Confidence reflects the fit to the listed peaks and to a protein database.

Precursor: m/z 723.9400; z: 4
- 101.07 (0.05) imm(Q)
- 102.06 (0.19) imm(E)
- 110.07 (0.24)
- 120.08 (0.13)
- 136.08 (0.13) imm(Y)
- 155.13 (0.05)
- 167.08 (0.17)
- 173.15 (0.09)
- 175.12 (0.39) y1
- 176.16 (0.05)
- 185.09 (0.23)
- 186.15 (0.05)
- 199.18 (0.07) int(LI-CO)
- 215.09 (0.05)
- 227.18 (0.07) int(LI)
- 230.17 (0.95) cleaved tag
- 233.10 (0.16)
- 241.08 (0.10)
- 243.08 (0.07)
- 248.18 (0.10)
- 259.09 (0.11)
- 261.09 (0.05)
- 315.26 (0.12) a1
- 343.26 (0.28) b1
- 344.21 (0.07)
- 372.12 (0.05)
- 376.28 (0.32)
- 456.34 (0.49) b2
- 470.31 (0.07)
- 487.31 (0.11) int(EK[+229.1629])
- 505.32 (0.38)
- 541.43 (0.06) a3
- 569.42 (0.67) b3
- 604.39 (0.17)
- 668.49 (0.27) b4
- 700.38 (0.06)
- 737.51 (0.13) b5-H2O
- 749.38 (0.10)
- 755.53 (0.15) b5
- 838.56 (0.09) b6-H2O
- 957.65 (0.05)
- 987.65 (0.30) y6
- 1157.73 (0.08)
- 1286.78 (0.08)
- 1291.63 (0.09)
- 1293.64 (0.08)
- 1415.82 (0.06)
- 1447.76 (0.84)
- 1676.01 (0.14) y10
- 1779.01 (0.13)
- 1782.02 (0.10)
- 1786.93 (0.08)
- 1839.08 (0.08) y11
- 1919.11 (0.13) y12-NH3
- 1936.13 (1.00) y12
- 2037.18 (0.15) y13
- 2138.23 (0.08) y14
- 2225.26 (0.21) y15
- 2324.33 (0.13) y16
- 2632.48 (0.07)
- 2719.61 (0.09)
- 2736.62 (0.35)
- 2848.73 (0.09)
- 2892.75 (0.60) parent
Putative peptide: [+229.1629]-LLIVSTTPYSEK[+229.1629]DTK[+229.1629]QILR
Estimated probability: 99%
Other candidates: nothing close
Modified residues: a TMT 6/10/11-plex tag on the N-terminus, a TMT 6/10/11-plex tag on K12 and a TMT 6/10/11-plex tag on K15
Molecular formula: C123[13C]12H229N28[15N]3O37
Bond coverage: 11 of 18
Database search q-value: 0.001
From protein: RuvB-like 2 (RUVBL2, Q9Y230)
Residues: 354-372
Organism: Homo sapiens

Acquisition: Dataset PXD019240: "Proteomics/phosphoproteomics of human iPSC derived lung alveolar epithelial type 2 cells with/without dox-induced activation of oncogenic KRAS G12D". Biological source: Homo sapiens. Conditions of this sample: strain: iPSC line with NKX2-1 GFP and SFTPC tdTomato reporters; material: iPSC-derived alveolar epithelial type 2 cells; genotype: doxycycline-inducible KRAS G12D in AAVS1; extract: whole proteome; tmt mix: doxycycline vs vehicle. The enzyme used for digestion was trypsin. Data were collected on Q Exactive HF-X. Fragments with a clear isotope pattern were recalculated as singly charged ions.